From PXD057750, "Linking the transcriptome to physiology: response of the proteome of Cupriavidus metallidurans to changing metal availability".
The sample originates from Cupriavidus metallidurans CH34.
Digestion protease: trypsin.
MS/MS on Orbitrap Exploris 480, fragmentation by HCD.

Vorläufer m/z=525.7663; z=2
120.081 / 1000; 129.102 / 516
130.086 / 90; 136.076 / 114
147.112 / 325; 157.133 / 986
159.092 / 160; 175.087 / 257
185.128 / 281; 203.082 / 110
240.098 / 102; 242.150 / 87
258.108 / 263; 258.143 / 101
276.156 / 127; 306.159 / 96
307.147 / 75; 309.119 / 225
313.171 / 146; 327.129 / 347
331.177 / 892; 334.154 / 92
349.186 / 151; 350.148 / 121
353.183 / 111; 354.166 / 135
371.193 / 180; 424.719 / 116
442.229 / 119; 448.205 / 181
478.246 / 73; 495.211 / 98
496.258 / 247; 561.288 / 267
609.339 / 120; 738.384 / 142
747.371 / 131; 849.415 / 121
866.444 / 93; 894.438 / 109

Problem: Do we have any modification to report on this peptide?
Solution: No.

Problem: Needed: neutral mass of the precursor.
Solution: (m/z − 1.00728) × 2 = 1049.518 Da.

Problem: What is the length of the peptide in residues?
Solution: A total of 9 residues.

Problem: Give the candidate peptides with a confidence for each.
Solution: GVFWLGDEK
Match confidence: 0.99

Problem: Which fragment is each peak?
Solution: 147.11 -> y1, 276.16 -> y2, 448.21 -> y4, 561.29 -> y5, 747.37 -> y6, 894.44 -> y7, 130.09 -> y1-NH3, 258.14 -> y2-H2O, 129.10 -> a2, 120.08 -> F immonium, 159.09 -> W immonium

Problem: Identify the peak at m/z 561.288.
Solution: The annotation at m/z 561.288 is y5, which stands for the last 5 residues (LGDEK), charge 1+.

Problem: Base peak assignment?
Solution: The peak at m/z 120.081 is assigned to F immonium, which represents the immonium ion of phenylalanine.